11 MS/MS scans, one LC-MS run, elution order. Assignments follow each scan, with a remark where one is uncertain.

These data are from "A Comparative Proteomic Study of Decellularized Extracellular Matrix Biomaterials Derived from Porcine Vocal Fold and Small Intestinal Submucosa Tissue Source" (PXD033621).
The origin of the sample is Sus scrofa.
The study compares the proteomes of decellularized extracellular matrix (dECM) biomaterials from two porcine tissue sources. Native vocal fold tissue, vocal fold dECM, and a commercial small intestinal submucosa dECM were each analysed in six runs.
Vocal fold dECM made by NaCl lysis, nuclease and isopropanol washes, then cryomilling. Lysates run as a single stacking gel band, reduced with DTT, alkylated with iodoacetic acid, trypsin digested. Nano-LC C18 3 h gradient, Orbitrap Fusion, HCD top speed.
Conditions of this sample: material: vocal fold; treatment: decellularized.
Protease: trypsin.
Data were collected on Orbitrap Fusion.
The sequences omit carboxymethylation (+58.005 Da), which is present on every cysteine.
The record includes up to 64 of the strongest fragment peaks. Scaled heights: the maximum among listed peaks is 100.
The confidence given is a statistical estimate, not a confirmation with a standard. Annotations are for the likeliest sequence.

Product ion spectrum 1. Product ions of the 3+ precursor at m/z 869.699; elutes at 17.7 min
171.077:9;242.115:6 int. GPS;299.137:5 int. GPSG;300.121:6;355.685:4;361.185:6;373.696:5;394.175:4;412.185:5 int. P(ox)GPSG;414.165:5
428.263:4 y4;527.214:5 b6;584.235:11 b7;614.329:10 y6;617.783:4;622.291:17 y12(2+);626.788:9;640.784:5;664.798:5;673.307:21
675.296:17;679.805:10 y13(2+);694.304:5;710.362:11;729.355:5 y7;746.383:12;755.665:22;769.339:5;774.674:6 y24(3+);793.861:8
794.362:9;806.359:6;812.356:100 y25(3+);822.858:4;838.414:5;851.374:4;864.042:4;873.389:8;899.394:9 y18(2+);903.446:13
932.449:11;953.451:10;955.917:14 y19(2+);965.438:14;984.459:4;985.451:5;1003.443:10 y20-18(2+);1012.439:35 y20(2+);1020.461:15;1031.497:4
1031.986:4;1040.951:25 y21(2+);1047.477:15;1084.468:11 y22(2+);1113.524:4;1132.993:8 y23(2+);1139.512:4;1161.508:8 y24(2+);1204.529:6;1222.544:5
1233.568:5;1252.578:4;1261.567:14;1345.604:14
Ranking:
#1 GDP(ox)GPSGP(ox)P(ox)GPP(ox)GDDGERGDDGEVGPR, speculative, 35%

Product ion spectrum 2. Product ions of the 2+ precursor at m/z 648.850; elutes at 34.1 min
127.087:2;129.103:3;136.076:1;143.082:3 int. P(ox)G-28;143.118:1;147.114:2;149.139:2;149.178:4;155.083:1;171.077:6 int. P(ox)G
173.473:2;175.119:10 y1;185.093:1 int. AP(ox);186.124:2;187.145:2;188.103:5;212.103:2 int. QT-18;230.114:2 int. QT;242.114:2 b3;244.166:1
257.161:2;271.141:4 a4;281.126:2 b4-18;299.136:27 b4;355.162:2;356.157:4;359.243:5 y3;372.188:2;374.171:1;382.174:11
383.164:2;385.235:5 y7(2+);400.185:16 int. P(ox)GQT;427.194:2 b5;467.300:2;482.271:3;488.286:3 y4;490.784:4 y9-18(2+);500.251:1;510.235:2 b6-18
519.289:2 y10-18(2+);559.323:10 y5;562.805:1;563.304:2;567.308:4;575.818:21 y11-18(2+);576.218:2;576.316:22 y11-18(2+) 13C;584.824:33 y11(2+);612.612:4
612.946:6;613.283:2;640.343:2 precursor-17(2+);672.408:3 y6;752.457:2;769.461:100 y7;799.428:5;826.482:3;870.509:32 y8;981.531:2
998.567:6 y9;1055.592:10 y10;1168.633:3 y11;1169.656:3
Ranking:
#1 GAP(ox)GQTPIAEAIR, good, 90%

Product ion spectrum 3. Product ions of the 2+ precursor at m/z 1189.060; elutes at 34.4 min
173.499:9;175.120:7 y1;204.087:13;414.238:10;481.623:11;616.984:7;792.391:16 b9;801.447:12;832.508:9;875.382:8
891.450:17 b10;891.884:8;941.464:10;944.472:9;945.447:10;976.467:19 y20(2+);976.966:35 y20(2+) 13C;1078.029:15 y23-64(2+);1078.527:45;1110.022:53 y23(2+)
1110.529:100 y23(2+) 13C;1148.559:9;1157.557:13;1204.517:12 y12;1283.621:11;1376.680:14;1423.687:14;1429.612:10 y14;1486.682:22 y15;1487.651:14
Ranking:
#1 TGPP(ox)GPP(ox)GVVGPQGPTGETGPM(ox)GER, speculative, 15%
#2 TGPP(ox)GPP(ox)GVVGPQGPTGETGP(ox)MGER, speculative, 10%
#3 TGPP(ox)GPP(ox)GVVGPQGP(ox)TGETGPMGER, speculative, 10%
The doubt is over which residue is modified.

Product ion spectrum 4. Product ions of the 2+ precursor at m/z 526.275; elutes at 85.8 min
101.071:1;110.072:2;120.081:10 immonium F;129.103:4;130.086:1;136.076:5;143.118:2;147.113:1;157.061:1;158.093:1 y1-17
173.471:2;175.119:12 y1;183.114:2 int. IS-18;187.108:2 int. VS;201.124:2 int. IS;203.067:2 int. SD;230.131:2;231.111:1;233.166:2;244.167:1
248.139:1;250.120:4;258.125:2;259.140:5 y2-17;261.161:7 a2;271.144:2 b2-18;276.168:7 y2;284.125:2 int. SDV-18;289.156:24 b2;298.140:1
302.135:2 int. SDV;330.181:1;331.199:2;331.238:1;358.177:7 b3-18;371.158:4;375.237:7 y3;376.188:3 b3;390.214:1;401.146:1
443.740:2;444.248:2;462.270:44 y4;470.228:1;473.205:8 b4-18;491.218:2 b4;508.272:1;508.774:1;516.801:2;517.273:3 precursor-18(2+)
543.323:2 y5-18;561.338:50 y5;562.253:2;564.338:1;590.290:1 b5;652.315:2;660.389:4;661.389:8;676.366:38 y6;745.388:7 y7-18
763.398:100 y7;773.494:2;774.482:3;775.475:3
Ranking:
#1 (fo)-FISDVSVTR, fair, 80%

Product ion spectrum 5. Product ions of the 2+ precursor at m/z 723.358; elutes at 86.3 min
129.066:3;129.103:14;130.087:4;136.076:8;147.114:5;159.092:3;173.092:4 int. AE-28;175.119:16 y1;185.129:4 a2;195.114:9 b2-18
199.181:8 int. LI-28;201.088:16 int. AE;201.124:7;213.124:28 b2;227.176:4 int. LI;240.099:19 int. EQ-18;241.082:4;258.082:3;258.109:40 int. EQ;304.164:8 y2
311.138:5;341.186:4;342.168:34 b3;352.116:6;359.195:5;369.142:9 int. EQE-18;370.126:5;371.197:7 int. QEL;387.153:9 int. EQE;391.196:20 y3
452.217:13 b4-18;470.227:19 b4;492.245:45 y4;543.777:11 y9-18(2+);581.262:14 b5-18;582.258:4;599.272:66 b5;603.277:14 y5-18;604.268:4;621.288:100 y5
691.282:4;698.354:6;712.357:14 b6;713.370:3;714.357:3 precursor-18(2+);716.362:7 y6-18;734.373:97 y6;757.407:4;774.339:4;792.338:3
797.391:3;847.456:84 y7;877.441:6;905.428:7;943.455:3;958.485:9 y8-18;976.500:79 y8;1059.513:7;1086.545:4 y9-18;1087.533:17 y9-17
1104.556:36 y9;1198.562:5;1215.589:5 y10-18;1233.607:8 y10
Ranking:
#1 (fo)-LAEQELIETSER, good, 90%

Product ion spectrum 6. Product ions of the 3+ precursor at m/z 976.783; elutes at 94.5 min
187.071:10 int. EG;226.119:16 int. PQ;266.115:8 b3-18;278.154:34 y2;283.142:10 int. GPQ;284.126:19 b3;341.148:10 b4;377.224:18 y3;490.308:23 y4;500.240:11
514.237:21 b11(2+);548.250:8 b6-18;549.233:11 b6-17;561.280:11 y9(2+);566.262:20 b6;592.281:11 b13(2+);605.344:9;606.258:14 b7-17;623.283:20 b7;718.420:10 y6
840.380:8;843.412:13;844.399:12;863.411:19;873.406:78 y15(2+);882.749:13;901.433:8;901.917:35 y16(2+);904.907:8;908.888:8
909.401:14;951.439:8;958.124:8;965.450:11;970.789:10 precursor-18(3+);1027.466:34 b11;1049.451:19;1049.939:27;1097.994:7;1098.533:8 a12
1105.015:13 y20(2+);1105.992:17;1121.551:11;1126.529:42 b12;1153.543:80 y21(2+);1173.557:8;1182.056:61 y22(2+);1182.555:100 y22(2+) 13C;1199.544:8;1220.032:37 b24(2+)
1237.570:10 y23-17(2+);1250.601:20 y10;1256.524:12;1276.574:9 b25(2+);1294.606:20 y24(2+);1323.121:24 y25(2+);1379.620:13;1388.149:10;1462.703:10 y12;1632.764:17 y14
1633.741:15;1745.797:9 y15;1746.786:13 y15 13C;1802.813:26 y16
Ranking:
#1 GPEGPQGPP(ox)GHVGP(ox)P(ox)GPDECEILDIVMK, fair, 70%

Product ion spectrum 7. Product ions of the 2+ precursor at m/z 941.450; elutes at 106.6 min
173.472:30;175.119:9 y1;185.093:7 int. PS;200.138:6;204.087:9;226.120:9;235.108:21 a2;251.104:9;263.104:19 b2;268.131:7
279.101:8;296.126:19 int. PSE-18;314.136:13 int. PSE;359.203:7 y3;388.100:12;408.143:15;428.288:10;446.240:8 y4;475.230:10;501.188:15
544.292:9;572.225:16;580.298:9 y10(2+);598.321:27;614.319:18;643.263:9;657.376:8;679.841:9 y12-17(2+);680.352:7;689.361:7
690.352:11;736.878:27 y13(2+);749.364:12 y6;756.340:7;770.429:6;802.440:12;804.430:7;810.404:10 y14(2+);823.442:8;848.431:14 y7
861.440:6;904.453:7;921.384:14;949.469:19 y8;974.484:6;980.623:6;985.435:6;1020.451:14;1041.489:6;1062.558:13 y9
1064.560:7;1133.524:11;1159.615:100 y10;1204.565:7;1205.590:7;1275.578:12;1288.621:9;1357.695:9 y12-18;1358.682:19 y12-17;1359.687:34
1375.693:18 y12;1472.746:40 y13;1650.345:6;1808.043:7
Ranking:
#1 DFFPSEPLTVTW(ox)SPSR, fair, 75%

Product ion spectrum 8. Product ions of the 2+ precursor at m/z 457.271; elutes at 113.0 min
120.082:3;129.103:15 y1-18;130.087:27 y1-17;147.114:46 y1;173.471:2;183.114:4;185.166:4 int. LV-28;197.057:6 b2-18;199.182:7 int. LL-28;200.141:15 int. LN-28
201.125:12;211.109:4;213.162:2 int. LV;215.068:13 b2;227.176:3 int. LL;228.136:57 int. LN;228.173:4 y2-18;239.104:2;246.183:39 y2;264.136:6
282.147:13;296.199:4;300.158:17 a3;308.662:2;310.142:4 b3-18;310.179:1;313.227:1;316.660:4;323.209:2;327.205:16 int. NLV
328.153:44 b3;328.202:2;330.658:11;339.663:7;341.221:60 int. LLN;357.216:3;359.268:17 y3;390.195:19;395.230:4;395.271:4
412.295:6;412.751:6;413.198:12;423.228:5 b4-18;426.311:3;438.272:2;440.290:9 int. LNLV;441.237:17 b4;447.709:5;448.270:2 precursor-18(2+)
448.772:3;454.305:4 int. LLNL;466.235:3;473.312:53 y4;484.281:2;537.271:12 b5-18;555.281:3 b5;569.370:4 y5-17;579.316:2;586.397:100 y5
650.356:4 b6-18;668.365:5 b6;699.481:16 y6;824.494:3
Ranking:
#1 (fo)-ADLLNLVK, fair, 75%

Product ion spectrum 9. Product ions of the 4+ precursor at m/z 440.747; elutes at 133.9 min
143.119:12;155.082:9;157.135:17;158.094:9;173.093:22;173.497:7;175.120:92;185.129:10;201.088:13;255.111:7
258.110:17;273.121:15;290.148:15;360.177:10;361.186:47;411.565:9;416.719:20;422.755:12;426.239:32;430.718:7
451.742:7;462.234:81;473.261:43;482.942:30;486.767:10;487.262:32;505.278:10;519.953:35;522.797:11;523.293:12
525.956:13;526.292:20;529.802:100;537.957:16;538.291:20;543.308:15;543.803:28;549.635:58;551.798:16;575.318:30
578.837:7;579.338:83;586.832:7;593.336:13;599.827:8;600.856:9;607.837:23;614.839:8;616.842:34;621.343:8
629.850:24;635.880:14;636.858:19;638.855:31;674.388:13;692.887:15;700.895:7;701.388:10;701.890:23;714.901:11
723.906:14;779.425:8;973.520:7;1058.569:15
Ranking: unassigned

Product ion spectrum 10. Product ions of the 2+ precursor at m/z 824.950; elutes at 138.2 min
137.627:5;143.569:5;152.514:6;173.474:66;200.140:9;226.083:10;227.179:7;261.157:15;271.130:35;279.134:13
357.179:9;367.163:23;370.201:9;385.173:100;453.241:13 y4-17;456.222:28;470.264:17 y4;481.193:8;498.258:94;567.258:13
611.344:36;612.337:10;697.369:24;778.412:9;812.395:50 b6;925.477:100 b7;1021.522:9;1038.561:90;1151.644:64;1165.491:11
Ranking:
#1 RDPKEWIPRPPEK at M+1, tentative, 60%

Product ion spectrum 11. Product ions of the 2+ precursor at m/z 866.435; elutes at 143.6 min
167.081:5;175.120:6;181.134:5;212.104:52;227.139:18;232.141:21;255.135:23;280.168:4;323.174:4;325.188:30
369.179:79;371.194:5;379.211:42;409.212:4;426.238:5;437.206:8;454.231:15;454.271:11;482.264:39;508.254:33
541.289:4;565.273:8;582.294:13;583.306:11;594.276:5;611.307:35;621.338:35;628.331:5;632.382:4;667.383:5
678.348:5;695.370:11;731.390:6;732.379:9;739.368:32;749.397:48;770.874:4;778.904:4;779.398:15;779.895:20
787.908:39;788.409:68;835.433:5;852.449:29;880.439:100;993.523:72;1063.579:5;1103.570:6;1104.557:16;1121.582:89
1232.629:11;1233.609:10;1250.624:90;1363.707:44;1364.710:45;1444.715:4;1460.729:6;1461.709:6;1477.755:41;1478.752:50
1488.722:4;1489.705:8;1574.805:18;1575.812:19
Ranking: none found